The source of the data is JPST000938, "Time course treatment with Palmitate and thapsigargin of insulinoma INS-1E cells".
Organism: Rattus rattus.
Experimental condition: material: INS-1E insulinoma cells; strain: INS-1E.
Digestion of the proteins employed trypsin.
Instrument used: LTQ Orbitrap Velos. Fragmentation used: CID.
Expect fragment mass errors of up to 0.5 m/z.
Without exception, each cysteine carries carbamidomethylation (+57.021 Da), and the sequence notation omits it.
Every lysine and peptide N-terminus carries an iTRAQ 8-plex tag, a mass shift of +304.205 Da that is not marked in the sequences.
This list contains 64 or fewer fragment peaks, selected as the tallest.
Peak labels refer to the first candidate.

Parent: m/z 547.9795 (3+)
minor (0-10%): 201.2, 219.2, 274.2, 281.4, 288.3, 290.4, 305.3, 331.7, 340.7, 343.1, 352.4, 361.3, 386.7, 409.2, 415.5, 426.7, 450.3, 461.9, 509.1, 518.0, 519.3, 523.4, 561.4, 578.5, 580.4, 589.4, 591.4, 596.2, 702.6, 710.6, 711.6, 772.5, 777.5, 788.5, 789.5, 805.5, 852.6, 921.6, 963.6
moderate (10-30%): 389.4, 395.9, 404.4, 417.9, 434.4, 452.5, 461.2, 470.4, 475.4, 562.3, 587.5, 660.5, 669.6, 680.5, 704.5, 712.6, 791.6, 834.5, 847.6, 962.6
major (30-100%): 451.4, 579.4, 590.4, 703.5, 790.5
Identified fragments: 451.4: y1 +K | 579.4: y2 +Q | 290.4: y2^2 | 680.5: y3 +T | 340.7: y3^2 | 852.6: y5 +GD | 426.7: y5^2 | 470.4: y6^2 +S | 404.4: b1 +V | 475.4: b2 +A | 590.4: b3 +D | 703.5: b4 +I | 790.5: b5 +S | 395.9: b5^2 | 847.6: b6 +G | 962.6: b7 +D | 434.4: y1-17 | 561.4: y2-18 | 777.5: y4-18 | 834.5: y5-18 | 417.9: y5-18^2 | 772.5: b5-18 | 587.5: b9-18^2 | 562.3: a3 or y2-17 | 452.5: y1 iso1 | 580.4: y2 iso1 | 591.4: b3 iso1 | 704.5: b4 iso1 | 791.6: b5 iso1 | 963.6: b7 iso1
Likeliest peptide: VADISGDTQK
Match confidence: 99%
Modified residues: only the fixed ones
Chemical formula: C56[13C]14H120N18[15N]2O24
Monoisotopic mass: 1640.9195 Da
Explained intensity: 69%
Cleavages seen: 9 of 9
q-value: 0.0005
Order not shown by the fragments: none